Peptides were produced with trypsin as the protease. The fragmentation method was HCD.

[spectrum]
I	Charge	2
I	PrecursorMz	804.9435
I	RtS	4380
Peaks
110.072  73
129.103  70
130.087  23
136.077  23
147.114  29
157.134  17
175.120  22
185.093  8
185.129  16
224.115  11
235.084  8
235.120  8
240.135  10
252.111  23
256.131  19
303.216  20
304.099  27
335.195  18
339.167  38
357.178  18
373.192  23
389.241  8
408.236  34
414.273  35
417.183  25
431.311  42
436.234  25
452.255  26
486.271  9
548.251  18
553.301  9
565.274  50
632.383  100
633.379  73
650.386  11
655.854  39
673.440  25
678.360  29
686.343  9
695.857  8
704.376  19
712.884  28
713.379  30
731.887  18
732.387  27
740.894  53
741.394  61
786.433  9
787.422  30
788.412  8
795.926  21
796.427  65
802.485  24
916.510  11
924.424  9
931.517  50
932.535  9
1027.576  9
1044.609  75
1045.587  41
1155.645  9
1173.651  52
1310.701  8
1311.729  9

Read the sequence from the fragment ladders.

Precursor record: m/z 804.9435 | charge 2+ | neutral mass 1607.872 Da.

y series, C-terminal end first, starting from the mass of water plus a proton (19.018):
y1 147.114: +128.096 = K
y2 303.216: +156.102 = R
y3 431.311: +128.095 = K
y5 673.440: +242.129 = a gap that may be E + L/I, or K + N (this step gives no order)
y6 802.485: +129.045 = E
y7 931.517: +129.032 = E
y8 1044.609: +113.092 = L/I
y9 1173.651: +129.042 = E
y10 1310.701: +137.050 = H
From the end of the y ladder to the whole peptide (MH+): 298.18 = a stretch that the mass alone does not identify

From the N-terminus, the b series, with one proton (1.007) as its origin:
b2 185.129: +184.122 = a gap that may be A + L/I (this step gives no order)
b4 436.234: +251.105 = a gap that may be H + N (this step gives no order)
b5 565.274: +129.040 = E
b6 678.360: +113.086 = L/I

b 185.129 plus y 1310.701 differs from the neutral mass plus two protons by 114.06 = N

Reading, N- to C-terminus: <gap 184.122>NHELEE<gap 242.129>KRK (unresolved stretches are given as masses). L stands for leucine or isoleucine, which have the same mass.

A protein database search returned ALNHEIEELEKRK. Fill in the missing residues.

The gap of 184.122 is AL, calculated 184.121.
The gap of 242.129 is LE, calculated 242.127.
Whole peptide: calculated 1607.863 Da, measured 1607.872.

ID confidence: 99%
Labelled peaks:
| m/z | ion |
|---|---|
| 147.114 | y1 +K |
| 303.216 | y2 +R |
| 431.311 | y3 +K |
| 673.440 | y5 +LE |
| 802.485 | y6 +E |
| 931.517 | y7 +E |
| 1044.609 | y8 +I |
| 1173.651 | y9 +E |
| 1310.701 | y10 +H |
| 655.854 | y10++ |
| 712.884 | y11++ +N |
| 185.129 | b2 +AL |
| 436.234 | b4 +NH |
| 565.274 | b5 +E |
| 678.360 | b6 +I |
| 731.887 | b12++ |
| 129.103 | y1-H2O |
| 130.087 | y1-NH3 |
| 1027.576 | y8-NH3 |
| 1155.645 | y9-H2O |
| 704.376 | y11-NH3++ |
| 548.251 | b5-NH3 |
| 157.134 | a2 |
| 408.236 | a4 |
| 795.926 | parent-H2O++ |
| 796.427 | parent-NH3++ |
| 224.115 | internal NH-CO |
| 252.111 | internal NH |
| 110.072 | imm(H) |
| 732.387 | b12++ 13C |